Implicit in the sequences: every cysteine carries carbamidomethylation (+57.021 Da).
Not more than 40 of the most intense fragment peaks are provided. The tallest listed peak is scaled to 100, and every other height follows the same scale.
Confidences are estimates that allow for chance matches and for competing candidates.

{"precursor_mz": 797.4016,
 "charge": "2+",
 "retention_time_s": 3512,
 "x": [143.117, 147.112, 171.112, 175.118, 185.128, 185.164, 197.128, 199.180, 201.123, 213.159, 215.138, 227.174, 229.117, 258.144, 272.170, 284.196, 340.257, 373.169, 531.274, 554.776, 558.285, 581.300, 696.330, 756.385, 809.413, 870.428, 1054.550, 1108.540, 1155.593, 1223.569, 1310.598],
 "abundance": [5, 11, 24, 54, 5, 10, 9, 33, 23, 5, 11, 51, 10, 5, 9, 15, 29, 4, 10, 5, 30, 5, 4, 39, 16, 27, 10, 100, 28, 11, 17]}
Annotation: a2 (143.12) | b2 (171.11) | y1 (175.12) | internal LS (201.12) | internal LD (229.12) | internal GLS (258.14) | b3 (284.20) | internal GLSD (373.17) | y10 2+ (554.78) | y5 (581.30) | y6 (696.33) | y7 (809.41) | y10 (1108.54) | y11 (1223.57) | y12 (1310.60)
Call: IGLSDPAMLDYATAR (high)
PTMs: none; Chemical formula: C69H112N18O23S; Share of listed intensity explained: 48%; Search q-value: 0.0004

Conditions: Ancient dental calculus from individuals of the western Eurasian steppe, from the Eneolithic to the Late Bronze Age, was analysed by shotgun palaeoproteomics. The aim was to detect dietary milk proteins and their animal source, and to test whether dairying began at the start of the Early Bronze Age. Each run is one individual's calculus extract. Recorded for this sample: organism: Homo sapiens; material: dental calculus (ancient). Protein cleavage by trypsin. Spectra were acquired on Q Exactive HF.